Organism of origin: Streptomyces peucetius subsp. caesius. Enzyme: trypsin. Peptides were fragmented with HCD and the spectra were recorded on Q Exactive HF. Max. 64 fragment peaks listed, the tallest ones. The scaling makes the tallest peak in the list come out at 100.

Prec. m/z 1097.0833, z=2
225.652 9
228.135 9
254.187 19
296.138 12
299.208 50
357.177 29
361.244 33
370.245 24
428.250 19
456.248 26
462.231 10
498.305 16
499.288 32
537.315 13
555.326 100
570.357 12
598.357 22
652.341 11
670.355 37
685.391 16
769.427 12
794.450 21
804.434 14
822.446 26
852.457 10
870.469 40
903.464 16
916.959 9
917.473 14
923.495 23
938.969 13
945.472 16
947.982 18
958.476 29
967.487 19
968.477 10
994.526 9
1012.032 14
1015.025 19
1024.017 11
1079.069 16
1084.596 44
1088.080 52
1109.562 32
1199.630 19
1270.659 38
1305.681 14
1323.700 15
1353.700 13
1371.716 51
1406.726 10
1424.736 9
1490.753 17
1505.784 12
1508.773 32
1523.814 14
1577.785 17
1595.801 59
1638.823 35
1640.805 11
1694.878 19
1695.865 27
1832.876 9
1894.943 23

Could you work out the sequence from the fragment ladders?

Precursor at m/z 1097.0833 and 2+, hence neutral mass 2192.152 Da.

The y-ion series, read from the C-terminus, with a start of 19.018 (water plus a proton):
y? 361.244: +342.226 = a stretch of undetermined residues
y? 498.305: +137.061 = H
y? 555.326: +57.021 = G
y? 670.355: +115.029 = D
y? 769.427: +99.072 = V
y? 870.469: +101.042 = T
y? 1084.596: +214.127 = maybe L/I + T; order not shown
y? 1199.630: +115.034 = D
y? 1270.659: +71.029 = A
y? 1371.716: +101.057 = T
y? 1508.773: +137.057 = H
y? 1595.801: +87.028 = S
y? 1694.878: +99.077 = V
y? 1894.943: +200.065 = maybe A + E; order not shown
What is left from the last y ion to MH+: 298.22 = a stretch of undetermined residues

b ladder from the N-terminus, baseline proton = 1.007:
b? 299.208: +298.201 = a stretch of undetermined residues
b? 370.245: +71.037 = A
b? 499.288: +129.043 = E
b? 598.357: +99.069 = V
b? 685.391: +87.034 = S
b? 822.446: +137.055 = H
b? 923.495: +101.049 = T
b? 994.526: +71.031 = A
b? 1109.562: +115.036 = D
b? 1323.700: +214.138 = maybe L/I + T; order not shown
b? 1424.736: +101.036 = T
b? 1523.814: +99.078 = V
b? 1638.823: +115.009 = D

Reading, N- to C-terminus: [298.201]AEVSHTAD[214.138]TVDGH[342.226] (unresolved stretches are given as masses).

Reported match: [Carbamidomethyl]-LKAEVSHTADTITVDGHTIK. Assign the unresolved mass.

[Carbamidomethyl]-LK accounts for the 298.201 gap (calc. 298.200).
TI accounts for the 214.138 gap (calc. 214.132).
TIK accounts for the 342.226 gap (calc. 342.227).
The whole peptide comes to 2192.144 Da, against 2192.152 measured.

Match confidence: fairly confident, 90%
Ion assignments:
mz,ion
296.138,int GHT
299.208,b2
361.244,y3
370.245,b3
428.250,int KAEV
498.305,y4
499.288,b4
537.315,y5-H2O
555.326,y5
570.357,a5
598.357,b5
652.341,y6-H2O
670.355,y6
685.391,b6
769.427,y7
794.450,a7
804.434,b7-H2O
822.446,b7
852.457,y8-H2O
870.469,y8
903.464,y17-H2O^2
916.959,b17^2
923.495,b8
938.969,y18-H2O^2
947.982,y18^2
958.476,b18-H2O^2
967.487,b18^2
994.526,b9
1012.032,y19^2
1015.025,b19-H2O^2
1024.017,b19^2
1084.596,y10
1088.080,precursor-H2O^2
1109.562,b10
1199.630,y11
1270.659,y12
1305.681,b12-H2O
1323.700,b12
1353.700,y13-H2O
1371.716,y13
1406.726,b13-H2O
1424.736,b13
1490.753,y14-H2O
1505.784,b14-H2O
1508.773,y14
1523.814,b14
1577.785,y15-H2O
1595.801,y15
1638.823,b15
1694.878,y16
1695.865,b16
1894.943,y18